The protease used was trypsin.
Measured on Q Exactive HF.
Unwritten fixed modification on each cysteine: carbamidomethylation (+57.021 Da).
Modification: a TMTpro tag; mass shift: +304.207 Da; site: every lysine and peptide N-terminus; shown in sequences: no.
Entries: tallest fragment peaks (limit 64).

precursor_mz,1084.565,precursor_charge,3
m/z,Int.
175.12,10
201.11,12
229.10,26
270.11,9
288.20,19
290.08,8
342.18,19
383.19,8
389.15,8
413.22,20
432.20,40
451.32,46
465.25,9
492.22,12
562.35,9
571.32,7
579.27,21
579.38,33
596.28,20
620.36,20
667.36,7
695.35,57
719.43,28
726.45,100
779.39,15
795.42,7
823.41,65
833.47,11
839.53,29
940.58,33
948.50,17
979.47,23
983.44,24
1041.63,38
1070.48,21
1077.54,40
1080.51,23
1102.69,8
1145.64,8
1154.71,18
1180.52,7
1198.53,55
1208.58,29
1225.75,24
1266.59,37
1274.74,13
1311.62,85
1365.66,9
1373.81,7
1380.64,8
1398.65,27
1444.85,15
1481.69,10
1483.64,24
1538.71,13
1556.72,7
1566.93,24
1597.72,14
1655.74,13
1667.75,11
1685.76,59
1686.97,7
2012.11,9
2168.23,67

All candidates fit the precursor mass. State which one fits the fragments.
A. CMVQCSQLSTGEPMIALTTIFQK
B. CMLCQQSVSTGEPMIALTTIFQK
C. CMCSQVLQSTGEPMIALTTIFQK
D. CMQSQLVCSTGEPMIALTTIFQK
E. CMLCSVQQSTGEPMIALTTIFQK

It is A, CMVQCSQLSTGEPMIALTTIFQK.

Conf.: 0.99
Peaks accounted for:
m/z 726.45: y3
m/z 1311.62: b8
m/z 823.41: b4
m/z 1685.76: b12
m/z 695.35: b3
m/z 1198.53: b7
m/z 451.32: y1
m/z 1041.63: y6
m/z 579.38: y2
m/z 940.58: y5
m/z 839.53: y4
m/z 1398.65: b9
m/z 229.10: int(PM)
m/z 1566.93: y11
m/z 1225.75: y8
m/z 983.44: b5
m/z 1070.48: b6
m/z 413.22: int(PMIA)
m/z 596.28: b2
m/z 342.18: int(PMI)
m/z 1154.71: y7
m/z 1538.71: b11-18
m/z 201.11: int(PM-28)
m/z 1667.75: b12-18
m/z 1481.69: b10-18
m/z 465.25: b1
m/z 562.35: y2-17
m/z 1380.64: b9-18
m/z 795.42: a4
m/z 667.36: a3
m/z 1180.52: b7-18
m/z 1556.72: b11